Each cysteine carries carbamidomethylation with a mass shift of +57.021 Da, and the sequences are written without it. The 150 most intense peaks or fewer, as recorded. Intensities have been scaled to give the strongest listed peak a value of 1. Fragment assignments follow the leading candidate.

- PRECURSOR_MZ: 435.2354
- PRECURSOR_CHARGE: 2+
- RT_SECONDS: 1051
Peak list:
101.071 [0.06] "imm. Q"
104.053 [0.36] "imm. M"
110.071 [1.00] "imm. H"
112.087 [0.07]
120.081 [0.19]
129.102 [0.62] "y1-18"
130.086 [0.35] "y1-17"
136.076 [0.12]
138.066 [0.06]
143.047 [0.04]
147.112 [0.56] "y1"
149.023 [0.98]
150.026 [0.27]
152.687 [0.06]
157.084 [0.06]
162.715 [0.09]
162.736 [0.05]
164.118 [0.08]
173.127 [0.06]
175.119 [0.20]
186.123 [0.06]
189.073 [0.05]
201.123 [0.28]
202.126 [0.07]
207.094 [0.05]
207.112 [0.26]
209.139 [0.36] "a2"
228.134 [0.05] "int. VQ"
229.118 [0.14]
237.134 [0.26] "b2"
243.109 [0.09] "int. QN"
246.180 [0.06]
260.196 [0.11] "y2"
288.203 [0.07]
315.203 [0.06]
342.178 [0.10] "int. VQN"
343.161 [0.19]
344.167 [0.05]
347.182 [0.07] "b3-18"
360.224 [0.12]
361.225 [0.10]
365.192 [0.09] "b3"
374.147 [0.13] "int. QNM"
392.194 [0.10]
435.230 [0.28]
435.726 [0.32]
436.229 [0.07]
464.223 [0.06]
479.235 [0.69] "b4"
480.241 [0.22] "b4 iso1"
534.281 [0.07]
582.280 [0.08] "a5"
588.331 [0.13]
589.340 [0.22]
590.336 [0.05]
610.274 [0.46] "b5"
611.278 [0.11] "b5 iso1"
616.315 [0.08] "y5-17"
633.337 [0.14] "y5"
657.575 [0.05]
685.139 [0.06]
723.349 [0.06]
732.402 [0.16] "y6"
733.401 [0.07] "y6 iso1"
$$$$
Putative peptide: HVQNMIK
Assignment confidence: 0.99
Runners-up: -
Modified residues: none; Theoretical neutral mass: 868.4589 Da; Share of listed intensity explained: 54%; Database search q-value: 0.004; From protein: Large ribosomal subunit protein uL6 (RPL9, P32969); Position in protein: 76-82; Species: Homo sapiens; Cleavage: one end was not made by the enzyme

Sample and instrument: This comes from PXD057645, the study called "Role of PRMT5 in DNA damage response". The sample was taken from Homo sapiens. Digestion of the proteins employed trypsin. MS2 spectra: HCD, acquired on Orbitrap Exploris 240.